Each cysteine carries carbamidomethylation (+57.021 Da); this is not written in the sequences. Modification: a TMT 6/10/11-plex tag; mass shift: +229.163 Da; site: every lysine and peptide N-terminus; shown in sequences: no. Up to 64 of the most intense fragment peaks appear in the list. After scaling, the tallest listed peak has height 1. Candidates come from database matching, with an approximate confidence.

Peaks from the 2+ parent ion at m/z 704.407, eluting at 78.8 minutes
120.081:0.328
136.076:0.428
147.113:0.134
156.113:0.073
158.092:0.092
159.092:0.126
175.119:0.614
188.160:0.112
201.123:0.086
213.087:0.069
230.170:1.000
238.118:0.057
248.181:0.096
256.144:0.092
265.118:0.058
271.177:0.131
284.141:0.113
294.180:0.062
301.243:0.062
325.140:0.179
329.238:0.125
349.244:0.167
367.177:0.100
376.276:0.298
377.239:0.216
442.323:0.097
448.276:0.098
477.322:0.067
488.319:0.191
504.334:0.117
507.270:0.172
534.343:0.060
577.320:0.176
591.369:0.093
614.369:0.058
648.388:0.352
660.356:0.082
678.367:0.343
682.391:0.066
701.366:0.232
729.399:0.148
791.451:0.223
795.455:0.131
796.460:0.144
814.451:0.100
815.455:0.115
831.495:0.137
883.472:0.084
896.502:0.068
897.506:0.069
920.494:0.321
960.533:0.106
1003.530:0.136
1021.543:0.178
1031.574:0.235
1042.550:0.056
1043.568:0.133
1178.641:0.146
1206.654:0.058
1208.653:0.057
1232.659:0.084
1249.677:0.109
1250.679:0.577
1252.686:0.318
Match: FAETIETVLR, 99%
Modified residues: only the fixed ones | Share of listed intensity explained: 44% | Backbone bonds with an ion: 8 of 9 | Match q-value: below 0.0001 | From protein: Autophagy-related protein 2 homolog B (ATG2B, Q96BY7) | Protein positions: 153-162 | Protein's organism: Homo sapiens | Measured neutral mass: 1406.799 Da | Residues the ladder does not order: V8-L9
Ion assignments: {"120.081": "imm(F)", "158.092": "y1-17", "175.119": "y1", "230.170": "cleaved tag", "271.177": "y2-17", "349.244": "a1", "377.239": "b1", "448.276": "b2", "488.319": "y4", "577.320": "b3", "660.356": "b4-18", "678.367": "b4", "791.451": "b5", "831.495": "y7", "920.494": "b6", "960.533": "y8", "1003.530": "b7-18", "1021.543": "b7", "1031.574": "y9"}

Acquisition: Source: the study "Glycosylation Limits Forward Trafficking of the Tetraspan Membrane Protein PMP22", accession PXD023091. Sample species: Homo sapiens. Experimental condition: strain: HEK293; material: cell lysate; treatment: anti-myc co-immunoprecipitation (PMP22 bait); extract: anti-myc immunoprecipitate; method: TMT 6-plex, MudPIT LC-MS/MS. Digestion of the proteins employed trypsin. Ions fragmented via HCD.